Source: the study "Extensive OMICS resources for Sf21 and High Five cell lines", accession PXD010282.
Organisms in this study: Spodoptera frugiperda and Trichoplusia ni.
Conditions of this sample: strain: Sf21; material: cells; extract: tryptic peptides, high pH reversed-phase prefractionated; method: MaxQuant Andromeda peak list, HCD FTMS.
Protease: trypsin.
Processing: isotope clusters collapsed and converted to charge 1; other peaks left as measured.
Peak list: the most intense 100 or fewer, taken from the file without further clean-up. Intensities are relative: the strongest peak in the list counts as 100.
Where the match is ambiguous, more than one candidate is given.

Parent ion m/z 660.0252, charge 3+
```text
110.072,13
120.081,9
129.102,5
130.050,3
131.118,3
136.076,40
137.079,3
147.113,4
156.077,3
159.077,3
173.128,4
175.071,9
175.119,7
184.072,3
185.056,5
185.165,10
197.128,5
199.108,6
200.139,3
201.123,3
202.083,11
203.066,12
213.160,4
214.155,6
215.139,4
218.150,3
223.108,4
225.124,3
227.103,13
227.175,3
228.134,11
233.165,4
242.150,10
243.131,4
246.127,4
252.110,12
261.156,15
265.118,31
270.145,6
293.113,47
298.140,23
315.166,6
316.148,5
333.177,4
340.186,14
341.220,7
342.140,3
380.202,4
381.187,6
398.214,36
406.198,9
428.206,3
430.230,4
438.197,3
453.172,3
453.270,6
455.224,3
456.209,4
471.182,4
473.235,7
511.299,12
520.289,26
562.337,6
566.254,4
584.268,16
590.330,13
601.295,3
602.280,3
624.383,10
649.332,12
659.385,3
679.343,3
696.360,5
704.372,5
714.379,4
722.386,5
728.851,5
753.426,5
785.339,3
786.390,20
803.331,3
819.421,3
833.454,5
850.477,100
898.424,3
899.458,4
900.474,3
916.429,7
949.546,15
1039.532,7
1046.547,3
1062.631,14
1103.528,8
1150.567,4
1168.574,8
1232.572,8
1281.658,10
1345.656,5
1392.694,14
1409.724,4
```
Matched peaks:
mz,ion
147.11,y1 +K
261.16,y2 +N
398.21,y3 +H
511.30,y4 +I
624.38,y5 +I
753.43,y6 +E
850.48,y7 +P
949.55,y8 +V
1062.63,y9 +L
203.07,b2 +DS
316.15,b3 +L
602.28,b6 +QGT
916.43,b9 +SNI
129.10,y1-H2O
380.20,y3-H2O
381.19,y3-NH3
833.45,y7-NH3
185.06,b2-H2O
298.14,b3-H2O
584.27,b6-H2O
785.34,b8-H2O
898.42,b9-H2O
175.07,a2
315.17,int(SNI)
340.19,int(PEI)
341.22,int(NIL)
453.27,int(PEII)
590.33,int(PEIIH)
704.37,int(PEIIHN)
110.07,imm. H
Match: DSLQGTSNILVPEIIHNK
Conf.: 99%
Modified residues: none
Calculated mass: 1977.0531 Da
Mass error: +0.3 ppm
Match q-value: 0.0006
Neutral mass: 1977.054 Da
Order not fixed by the main ion series: D1-S2, Q4-T6, S7-I9